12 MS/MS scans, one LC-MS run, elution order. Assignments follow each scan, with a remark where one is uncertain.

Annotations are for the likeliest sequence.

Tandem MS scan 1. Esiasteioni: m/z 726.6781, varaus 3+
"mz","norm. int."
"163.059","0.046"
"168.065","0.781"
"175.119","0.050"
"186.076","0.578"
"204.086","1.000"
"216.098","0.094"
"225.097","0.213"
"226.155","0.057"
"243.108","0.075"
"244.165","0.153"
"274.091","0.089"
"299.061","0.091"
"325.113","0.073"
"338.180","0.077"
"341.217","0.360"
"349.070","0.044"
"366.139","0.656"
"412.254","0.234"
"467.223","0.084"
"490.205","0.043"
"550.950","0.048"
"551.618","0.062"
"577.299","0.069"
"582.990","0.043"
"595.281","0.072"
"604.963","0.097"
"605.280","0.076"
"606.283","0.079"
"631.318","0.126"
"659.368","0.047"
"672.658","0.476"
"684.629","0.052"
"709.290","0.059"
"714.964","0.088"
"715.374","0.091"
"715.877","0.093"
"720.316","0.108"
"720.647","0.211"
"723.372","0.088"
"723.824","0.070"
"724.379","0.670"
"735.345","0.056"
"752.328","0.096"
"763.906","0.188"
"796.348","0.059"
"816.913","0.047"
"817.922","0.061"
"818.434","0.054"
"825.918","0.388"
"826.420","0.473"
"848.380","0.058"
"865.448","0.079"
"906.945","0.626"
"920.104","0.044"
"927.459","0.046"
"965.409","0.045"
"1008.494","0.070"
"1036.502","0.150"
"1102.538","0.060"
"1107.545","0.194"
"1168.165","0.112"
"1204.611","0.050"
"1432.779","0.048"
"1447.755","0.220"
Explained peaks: y2 = 244.17 | y3 = 341.22 | y4 = 412.25 | b2 = 225.10 | b3 = 338.18 | b4 = 467.22 | b5 = 595.28 | b6 = 723.37 | b9 = 1036.50 | b10 = 1107.55 | y2-H2O = 226.16 | HexNAc-2H2O = 168.07 | HexNAc-H2O = 186.08 | HexNAc = 204.09 | HexHexNAc = 366.14 | Y1³⁺ = 550.95 | Y0²⁺ = 724.38 | Y1²⁺ = 825.92 | Y0 = 1447.76 | Y1²⁺ isotope = 826.42
Assignment: HSLEQKPTDAPPK and O-linked sugar of composition HexNAc2Hex2 (+730.264 Da), position not fixed by the fragments
ID confidence: fairly high
Also possible: none

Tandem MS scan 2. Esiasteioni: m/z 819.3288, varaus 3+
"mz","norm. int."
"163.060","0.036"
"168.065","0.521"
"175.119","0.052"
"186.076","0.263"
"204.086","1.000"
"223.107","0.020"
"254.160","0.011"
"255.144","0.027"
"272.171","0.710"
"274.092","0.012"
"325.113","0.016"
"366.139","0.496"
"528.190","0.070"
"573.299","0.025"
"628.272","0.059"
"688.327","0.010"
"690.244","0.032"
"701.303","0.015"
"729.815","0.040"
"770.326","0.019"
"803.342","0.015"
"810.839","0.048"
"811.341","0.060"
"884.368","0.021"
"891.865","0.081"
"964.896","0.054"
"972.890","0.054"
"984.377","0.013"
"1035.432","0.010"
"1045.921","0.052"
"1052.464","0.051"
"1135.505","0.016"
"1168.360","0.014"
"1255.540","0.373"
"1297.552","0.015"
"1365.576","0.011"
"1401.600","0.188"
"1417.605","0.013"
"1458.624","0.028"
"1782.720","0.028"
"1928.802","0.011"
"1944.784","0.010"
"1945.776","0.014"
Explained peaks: y1 = 175.12 | y2 = 272.17 | y5 = 573.30 | y6 = 688.33 | y2-H2O = 254.16 | y2-NH3 = 255.14 | a2 = 223.11 | HexNAc-2H2O = 168.07 | HexNAc-H2O = 186.08 | HexNAc = 204.09 | HexHexNAc = 366.14 | Hex2HexNAc = 528.19 | Y1²⁺ = 628.27 | Y1+Fuc²⁺ = 701.30 | Y2²⁺ = 729.82 | Y3²⁺ = 810.84 | Y4²⁺ = 891.87 | Y5²⁺ = 972.89 | Y0 = 1052.46 | Y1 = 1255.54 | Y1+Fuc = 1401.60 | Y2 = 1458.62 | Y4 = 1782.72 | Y5 = 1944.78 | Y3²⁺ isotope = 811.34 | Y5 isotope = 1945.78
Assignment: SYN[+1403.5073]DSVDPR
ID confidence: fairly high
Also possible: none
Modified residues: an N-glycan of composition HexNAc3Hex4Fuc1 on N3
Intensity explained: 92%

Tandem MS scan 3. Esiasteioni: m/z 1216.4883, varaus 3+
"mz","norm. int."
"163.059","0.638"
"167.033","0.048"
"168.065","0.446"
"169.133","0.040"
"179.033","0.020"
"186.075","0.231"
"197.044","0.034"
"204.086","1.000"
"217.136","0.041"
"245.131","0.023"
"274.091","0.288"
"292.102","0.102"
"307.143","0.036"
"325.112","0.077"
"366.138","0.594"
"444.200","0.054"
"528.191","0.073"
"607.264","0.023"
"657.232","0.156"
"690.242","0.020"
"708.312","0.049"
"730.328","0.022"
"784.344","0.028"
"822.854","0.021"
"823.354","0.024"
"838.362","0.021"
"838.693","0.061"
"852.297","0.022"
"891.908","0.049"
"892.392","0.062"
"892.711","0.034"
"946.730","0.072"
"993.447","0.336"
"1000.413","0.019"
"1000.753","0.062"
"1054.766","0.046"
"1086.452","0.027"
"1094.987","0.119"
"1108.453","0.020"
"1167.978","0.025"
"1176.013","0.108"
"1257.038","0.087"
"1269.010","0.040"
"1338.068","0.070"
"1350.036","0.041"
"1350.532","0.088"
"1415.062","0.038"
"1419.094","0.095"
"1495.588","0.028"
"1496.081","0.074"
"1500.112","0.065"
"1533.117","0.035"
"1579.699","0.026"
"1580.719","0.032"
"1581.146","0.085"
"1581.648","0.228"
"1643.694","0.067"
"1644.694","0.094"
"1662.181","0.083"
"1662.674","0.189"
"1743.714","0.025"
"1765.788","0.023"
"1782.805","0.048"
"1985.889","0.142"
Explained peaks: y2 = 307.14 | y3 = 444.20 | y4 = 607.26 | y5 = 708.31 | b2 = 245.13 | b13-NH3²⁺ = 730.33 | a2 = 217.14 | HexNAc-2H2O = 168.07 | HexNAc-H2O = 186.08 | HexNAc = 204.09 | HexHexNAc = 366.14 | Hex2HexNAc = 528.19 | Y3³⁺ = 784.34 | Y4³⁺ = 838.36 | Y0²⁺ = 891.91 | Y1²⁺ = 993.45 | Y2²⁺ = 1094.99 | Y3²⁺ = 1176.01 | Y4²⁺ = 1257.04 | Y5²⁺ = 1338.07 | Y0 = 1782.81 | Y1 = 1985.89 | Y4³⁺ isotope = 838.69
Assignment: LMSTEASQNITYHC[+57.0215]K, glycosylated (about 1865 Da of glycan, composition uncertain)
ID confidence: fairly high
Also possible: none

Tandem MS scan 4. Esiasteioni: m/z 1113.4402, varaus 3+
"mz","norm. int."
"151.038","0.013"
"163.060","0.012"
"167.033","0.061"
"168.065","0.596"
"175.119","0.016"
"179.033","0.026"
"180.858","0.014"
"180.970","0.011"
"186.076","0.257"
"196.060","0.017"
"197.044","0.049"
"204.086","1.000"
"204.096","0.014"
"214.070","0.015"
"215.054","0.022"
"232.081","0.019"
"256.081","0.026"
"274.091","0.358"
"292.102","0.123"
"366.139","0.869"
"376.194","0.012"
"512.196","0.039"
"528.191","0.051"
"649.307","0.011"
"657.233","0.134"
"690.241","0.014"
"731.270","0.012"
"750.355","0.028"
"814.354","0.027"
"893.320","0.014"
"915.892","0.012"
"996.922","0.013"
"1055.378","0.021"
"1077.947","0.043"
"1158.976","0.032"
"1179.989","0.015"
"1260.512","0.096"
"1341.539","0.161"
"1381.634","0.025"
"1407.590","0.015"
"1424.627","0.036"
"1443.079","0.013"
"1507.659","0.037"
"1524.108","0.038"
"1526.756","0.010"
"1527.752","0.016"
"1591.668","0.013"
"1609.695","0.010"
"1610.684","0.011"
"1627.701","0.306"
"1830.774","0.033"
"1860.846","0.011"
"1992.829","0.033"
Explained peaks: none made
Assignment: unidentified

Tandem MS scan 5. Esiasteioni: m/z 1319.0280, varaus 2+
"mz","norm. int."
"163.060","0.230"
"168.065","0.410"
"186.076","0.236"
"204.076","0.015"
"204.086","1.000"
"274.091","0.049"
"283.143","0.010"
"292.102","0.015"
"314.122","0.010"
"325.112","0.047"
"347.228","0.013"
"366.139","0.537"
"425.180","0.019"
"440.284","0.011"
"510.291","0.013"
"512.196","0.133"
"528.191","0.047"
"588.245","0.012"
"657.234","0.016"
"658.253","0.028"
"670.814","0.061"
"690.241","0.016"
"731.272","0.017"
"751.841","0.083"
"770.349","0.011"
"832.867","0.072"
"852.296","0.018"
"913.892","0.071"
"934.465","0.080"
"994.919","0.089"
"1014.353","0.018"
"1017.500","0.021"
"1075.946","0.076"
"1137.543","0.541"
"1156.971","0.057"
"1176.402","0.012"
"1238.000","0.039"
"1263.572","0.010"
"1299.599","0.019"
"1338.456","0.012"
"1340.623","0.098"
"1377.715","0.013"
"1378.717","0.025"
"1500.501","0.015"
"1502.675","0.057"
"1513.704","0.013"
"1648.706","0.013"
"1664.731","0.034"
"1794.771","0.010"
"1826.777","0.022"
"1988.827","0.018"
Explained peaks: y3 = 347.23 | y4 = 510.29 | b3 = 425.18 | b4 = 588.25 | b6-H2O = 770.35 | a2 = 283.14 | HexNAc-2H2O = 168.07 | HexNAc-H2O = 186.08 | HexNAc = 204.09 | HexHexNAc = 366.14 | Hex2HexNAc = 528.19 | Y2²⁺ = 670.81 | Y3²⁺ = 751.84 | Y4²⁺ = 832.87 | Y5²⁺ = 913.89 | Y0 = 934.47 | Y1 = 1137.54 | Y2 = 1340.62 | Y3 = 1502.68 | Y4 = 1664.73 | Y5 = 1826.78
Assignment: YFNYTVK, glycosylated (about 1703 Da of glycan, composition uncertain)
ID confidence: fairly high
Also possible: none

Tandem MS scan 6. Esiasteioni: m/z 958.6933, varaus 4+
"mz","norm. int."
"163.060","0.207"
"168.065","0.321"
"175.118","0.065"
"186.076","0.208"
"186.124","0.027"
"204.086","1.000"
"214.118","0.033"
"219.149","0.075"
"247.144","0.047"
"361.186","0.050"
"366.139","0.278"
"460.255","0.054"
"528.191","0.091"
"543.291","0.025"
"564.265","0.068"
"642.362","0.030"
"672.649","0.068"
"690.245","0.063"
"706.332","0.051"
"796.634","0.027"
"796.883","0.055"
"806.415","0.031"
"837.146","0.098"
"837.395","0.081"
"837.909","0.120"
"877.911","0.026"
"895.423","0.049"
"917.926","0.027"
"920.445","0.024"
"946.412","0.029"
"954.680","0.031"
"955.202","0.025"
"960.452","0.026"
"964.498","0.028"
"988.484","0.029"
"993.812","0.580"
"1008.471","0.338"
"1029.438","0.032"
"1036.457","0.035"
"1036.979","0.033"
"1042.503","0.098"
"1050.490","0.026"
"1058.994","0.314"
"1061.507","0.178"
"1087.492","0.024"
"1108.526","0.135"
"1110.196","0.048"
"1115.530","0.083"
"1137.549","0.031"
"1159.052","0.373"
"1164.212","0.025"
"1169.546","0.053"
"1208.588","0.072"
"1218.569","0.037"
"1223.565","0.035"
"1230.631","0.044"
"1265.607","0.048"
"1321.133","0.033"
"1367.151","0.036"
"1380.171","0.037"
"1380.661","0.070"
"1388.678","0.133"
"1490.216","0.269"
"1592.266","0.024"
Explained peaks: y1 = 175.12 | y7 = 806.42 | y11 = 1230.63 | y14²⁺ = 837.91 | y15²⁺ = 895.42 | y17²⁺ = 1008.47 | y17³⁺ = 672.65 | y18²⁺ = 1058.99 | y18³⁺ = 706.33 | y19²⁺ = 1108.53 | y20²⁺ = 1159.05 | y21²⁺ = 1208.59 | y22²⁺ = 1265.61 | b2 = 247.14 | b3 = 361.19 | b4 = 460.26 | y3-H2O²⁺ = 186.12 | y18-NH3²⁺ = 1050.49 | b5-H2O = 543.29 | b6-H2O = 642.36 | a2 = 219.15 | HexNAc-2H2O = 168.07 | HexNAc-H2O = 186.08 | HexNAc = 204.09 | HexHexNAc = 366.14 | Hex2HexNAc = 528.19 | Y5⁴⁺ = 917.93 | Y1³⁺ = 993.81 | Y2³⁺ = 1061.51 | Y3³⁺ = 1115.53 | Y4³⁺ = 1169.55 | Y5³⁺ = 1223.57 | Y0²⁺ = 1388.68 | Y1²⁺ = 1490.22 | int VN = 214.12
Assignment: FVNVTVTPEDQC[+57.0215]RPNNVC[+57.0215]TGVLTR carrying about 1054 Da of N-glycan of unsettled composition, taking the precursor as the M+1 isotope peak
ID confidence: fairly high
Also possible: none

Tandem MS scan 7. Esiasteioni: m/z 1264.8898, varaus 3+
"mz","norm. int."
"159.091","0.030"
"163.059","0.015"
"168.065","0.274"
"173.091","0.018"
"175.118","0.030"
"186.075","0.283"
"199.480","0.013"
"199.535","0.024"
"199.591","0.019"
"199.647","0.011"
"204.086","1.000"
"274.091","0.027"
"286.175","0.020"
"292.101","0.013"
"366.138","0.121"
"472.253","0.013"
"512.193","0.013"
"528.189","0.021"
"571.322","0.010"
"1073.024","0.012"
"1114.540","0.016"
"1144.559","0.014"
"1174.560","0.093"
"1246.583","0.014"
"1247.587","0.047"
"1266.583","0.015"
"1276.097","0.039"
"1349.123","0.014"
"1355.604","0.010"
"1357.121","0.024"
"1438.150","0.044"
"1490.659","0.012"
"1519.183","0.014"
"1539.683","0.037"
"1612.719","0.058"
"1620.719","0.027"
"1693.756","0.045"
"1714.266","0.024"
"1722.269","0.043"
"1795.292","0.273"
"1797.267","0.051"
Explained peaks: y1 = 175.12 | b2 = 173.09 | b3 = 286.18 | b4 = 472.25 | b5 = 571.32 | b12 = 1355.60 | HexNAc-2H2O = 168.07 | HexNAc-H2O = 186.08 | HexNAc = 204.09 | HexHexNAc = 366.14 | HexHexNAcFuc = 512.19 | Hex2HexNAc = 528.19 | Y0²⁺ = 1073.02 | Y1²⁺ = 1174.56 | Y1+Fuc²⁺ = 1247.59 | Y2²⁺ = 1276.10 | Y2+Fuc²⁺ = 1349.12 | Y3²⁺ = 1357.12 | Y4²⁺ = 1438.15 | Y5²⁺ = 1519.18 | imm. W = 159.09
Assignment: TALWVATDHNMDNTSTVLR carrying about 1648 Da of N-glycan of unsettled composition
ID confidence: fairly high
Also possible: none

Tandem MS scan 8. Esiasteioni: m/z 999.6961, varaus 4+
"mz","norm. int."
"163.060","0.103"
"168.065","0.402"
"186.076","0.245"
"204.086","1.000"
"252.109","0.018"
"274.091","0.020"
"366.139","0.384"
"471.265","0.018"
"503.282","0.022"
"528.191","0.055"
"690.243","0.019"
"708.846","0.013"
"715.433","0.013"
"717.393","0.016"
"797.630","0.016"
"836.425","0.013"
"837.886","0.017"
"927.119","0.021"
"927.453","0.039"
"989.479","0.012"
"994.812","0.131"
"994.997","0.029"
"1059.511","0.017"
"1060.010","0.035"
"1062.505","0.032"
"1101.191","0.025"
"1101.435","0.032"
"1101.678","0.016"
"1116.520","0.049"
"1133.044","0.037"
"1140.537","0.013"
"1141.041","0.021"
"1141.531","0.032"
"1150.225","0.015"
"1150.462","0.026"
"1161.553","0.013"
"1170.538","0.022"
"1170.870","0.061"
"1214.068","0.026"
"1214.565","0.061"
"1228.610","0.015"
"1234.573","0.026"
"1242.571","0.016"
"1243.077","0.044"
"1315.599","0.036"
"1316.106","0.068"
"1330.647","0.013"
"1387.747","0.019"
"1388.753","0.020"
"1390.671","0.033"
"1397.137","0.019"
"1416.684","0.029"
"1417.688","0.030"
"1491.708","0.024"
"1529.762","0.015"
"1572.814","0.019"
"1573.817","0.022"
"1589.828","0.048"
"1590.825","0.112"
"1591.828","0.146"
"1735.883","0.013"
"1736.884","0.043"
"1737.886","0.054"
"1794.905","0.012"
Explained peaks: y5 = 471.27 | y12 = 1228.61 | y14 = 1416.68 | y14²⁺ = 708.85 | y15 = 1529.76 | y17²⁺ = 836.43 | b2 = 252.11 | HexNAc-2H2O = 168.07 | HexNAc-H2O = 186.08 | HexNAc = 204.09 | HexHexNAc = 366.14 | Hex2HexNAc = 528.19 | Y0³⁺ = 927.12 | Y1³⁺ = 994.81 | Y2³⁺ = 1062.51 | Y3³⁺ = 1116.52 | Y4³⁺ = 1170.54 | Y1²⁺ = 1491.71 | Y0³⁺ isotope = 927.45 | Y4³⁺ isotope = 1170.87 | y14 isotope = 1417.69
Assignment: N[+1216.4229]HSSYLGYSVAAISTGESTHFVAGAPR
ID confidence: fairly high
Also possible: none
Modified residues: an N-glycan of composition HexNAc2Hex5 on N1
Intensity explained: 65%

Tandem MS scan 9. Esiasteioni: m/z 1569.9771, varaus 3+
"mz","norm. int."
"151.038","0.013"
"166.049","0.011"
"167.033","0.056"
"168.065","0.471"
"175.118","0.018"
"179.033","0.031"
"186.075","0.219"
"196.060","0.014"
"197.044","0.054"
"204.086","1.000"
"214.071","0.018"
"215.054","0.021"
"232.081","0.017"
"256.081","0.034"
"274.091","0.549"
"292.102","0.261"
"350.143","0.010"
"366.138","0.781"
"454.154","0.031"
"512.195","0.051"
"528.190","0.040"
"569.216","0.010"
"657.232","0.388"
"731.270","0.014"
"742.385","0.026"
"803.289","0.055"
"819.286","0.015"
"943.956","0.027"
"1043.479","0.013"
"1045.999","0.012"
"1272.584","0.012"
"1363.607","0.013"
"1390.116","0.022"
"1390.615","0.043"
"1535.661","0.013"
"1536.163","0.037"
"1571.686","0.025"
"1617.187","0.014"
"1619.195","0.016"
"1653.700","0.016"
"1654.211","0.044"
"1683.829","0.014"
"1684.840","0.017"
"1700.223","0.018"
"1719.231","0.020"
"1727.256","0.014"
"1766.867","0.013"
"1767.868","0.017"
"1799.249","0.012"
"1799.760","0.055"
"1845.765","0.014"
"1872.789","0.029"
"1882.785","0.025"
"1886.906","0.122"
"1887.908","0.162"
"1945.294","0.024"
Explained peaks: y1 = 175.12 | y5 = 742.39 | y8 = 1043.48 | y10 = 1272.58 | HexNAc-2H2O = 168.07 | HexNAc-H2O = 186.08 | HexNAc = 204.09 | NeuAc-H2O = 274.09 | NeuAc = 292.10 | HexHexNAc = 366.14 | HexHexNAcFuc = 512.20 | Hex2HexNAc = 528.19 | HexHexNAcNeuAc = 657.23 | Y1²⁺ = 943.96 | Y0 = 1683.83 | Y1 = 1886.91 | Y0 isotope = 1684.84 | Y1 isotope = 1887.91
Assignment: LANLTQGEDQYYLR carrying about 3024 Da of N-glycan of unsettled composition
ID confidence: fairly high
Also possible: none

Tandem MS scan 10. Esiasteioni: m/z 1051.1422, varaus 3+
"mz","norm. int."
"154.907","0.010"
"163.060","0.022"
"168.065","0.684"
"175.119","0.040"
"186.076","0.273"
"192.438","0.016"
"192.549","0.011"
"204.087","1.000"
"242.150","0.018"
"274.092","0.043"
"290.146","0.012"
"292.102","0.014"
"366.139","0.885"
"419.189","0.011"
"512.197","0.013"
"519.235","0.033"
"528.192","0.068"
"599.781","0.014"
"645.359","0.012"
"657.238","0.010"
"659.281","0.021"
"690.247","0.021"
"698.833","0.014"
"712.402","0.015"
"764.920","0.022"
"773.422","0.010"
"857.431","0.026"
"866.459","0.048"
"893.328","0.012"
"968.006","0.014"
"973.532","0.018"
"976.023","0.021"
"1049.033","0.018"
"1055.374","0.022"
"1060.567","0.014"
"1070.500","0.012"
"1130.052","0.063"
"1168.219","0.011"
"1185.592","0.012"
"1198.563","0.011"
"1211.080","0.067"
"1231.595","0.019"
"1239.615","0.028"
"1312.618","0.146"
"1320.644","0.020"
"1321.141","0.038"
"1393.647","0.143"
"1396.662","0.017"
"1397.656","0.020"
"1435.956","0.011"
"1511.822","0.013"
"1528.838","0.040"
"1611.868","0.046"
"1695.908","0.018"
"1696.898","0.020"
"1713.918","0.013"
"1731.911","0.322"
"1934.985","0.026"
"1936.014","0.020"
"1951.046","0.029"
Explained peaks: y1 = 175.12 | y2 = 290.15 | y3 = 419.19 | y5 = 645.36 | y6 = 773.42 | y8 = 973.53 | y9 = 1060.57 | b3 = 242.15 | HexNAc-2H2O = 168.07 | HexNAc-H2O = 186.08 | HexNAc = 204.09 | HexHexNAc = 366.14 | Hex2HexNAc = 528.19 | Y0²⁺ = 764.92 | Y2²⁺ = 968.01 | Y3²⁺ = 1049.03 | Y4²⁺ = 1130.05 | Y5²⁺ = 1211.08 | Y0 = 1528.84 | Y1 = 1731.91 | Y2 = 1934.99
Assignment: LGALNSSLQLLEDR, glycosylated (about 1623 Da of glycan, composition uncertain)
ID confidence: fairly high
Also possible: none

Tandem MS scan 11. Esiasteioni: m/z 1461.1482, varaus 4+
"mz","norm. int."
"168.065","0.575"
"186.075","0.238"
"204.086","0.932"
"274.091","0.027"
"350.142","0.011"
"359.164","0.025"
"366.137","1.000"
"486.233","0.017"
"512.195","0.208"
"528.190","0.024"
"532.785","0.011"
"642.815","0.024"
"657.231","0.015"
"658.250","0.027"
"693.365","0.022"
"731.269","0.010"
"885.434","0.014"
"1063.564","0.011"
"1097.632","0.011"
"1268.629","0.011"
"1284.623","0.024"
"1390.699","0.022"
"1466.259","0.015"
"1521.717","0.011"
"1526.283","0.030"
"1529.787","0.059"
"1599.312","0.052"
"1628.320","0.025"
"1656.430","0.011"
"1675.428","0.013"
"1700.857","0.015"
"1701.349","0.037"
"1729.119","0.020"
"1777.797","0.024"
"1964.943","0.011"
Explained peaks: none made
Assignment: no reliable match

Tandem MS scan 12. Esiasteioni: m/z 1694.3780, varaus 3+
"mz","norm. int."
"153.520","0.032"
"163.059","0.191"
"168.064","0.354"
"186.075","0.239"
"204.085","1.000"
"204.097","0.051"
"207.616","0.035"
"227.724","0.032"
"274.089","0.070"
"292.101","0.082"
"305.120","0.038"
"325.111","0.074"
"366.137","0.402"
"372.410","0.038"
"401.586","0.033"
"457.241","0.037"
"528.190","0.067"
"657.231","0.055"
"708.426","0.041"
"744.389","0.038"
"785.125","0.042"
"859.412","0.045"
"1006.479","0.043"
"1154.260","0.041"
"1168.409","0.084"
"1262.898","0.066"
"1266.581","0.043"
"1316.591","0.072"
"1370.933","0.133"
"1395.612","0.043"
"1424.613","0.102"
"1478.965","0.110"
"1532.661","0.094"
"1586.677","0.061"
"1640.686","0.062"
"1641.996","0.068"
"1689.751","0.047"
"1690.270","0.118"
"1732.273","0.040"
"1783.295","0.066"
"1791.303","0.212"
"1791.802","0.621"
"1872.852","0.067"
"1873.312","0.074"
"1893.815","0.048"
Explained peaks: y3 = 457.24 | y6 = 744.39 | y7 = 859.41 | y8 = 1006.48 | y10 = 1266.58 | y11 = 1395.61 | HexNAc-2H2O = 168.06 | HexNAc-H2O = 186.08 | HexNAc = 204.09 | HexHexNAc = 366.14 | Hex2HexNAc = 528.19 | Y0²⁺ = 1689.75 | Y1²⁺ = 1791.30 | Y1²⁺ isotope = 1791.80
Assignment: DSLNSSHPISSSVQSSEQIEEMFDSLSYFK, glycosylated (about 1703 Da of glycan, composition uncertain)
ID confidence: fairly high
Also possible: none

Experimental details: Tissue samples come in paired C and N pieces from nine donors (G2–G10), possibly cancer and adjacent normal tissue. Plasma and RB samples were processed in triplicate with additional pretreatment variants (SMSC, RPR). Proteins digested either in solution (ISD) or by protein aggregation capture (PAC); optional plasma pretreatments coded SMSC and RPR; LC-MS/MS proteomics. The enzyme used for digestion was trypsin. The fragments were produced by HCD.